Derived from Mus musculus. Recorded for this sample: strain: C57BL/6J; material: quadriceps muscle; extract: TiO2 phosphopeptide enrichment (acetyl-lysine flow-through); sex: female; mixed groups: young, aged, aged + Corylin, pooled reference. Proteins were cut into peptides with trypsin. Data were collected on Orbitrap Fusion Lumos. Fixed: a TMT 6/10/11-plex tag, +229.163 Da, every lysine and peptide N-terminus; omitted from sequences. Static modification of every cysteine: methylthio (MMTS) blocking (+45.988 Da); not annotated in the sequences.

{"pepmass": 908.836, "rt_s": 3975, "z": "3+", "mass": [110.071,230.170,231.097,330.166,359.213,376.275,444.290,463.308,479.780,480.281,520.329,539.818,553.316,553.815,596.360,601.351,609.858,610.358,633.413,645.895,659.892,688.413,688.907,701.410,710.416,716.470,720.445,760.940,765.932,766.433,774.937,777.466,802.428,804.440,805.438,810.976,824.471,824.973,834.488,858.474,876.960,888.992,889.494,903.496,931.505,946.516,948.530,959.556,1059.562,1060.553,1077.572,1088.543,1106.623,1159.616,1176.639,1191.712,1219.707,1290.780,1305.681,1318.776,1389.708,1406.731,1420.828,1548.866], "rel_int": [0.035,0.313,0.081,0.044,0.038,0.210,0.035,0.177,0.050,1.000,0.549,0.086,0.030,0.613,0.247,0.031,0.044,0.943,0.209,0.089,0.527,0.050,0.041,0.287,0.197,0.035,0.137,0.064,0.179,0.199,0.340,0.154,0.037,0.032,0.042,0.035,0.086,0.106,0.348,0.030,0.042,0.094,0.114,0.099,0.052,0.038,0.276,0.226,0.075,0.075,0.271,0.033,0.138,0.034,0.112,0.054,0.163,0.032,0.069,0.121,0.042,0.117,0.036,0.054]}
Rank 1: EKGADFLVTEVENGGSLGSK
Conf.: firm
Mods: only the fixed ones; Bond coverage: 17 of 19; Source protein: Pyruvate kinase PKM (Pkm, P52480); Organism: Mus musculus; Order not fixed by the main ion series: G3-D5
Marked peaks:
376.275,y1+
463.308,y2+
520.329,y3+
633.413,y4+
720.445,y5+
777.466,y6+
834.488,y7+
948.530,y8+
1077.572,y9+
1176.639,y10+
1305.681,y11+
1406.731,y12+
359.213,b1+
716.470,b2+
959.556,b5+
480.281,b5++
1106.623,b6+
553.815,b6++
1219.707,b7+
610.358,b7++
1318.776,b8+
659.892,b8++
710.416,b9++
1548.866,b10+
774.937,b10++
824.471,b11++
888.992,b12++
931.505,y8-NH3+
1059.562,y9-H2O+
1060.553,y9-NH3+
1159.616,y10-NH3+
1389.708,y12-NH3+
601.351,b7-H2O++
701.410,b9-H2O++
765.932,b10-H2O++
1191.712,a7+
1290.780,a8+
231.097,internal TE
330.166,internal VTE
230.170,tag ion
766.433,b10-H2O++ iso1
824.973,b11++ iso1
889.494,b12++ iso1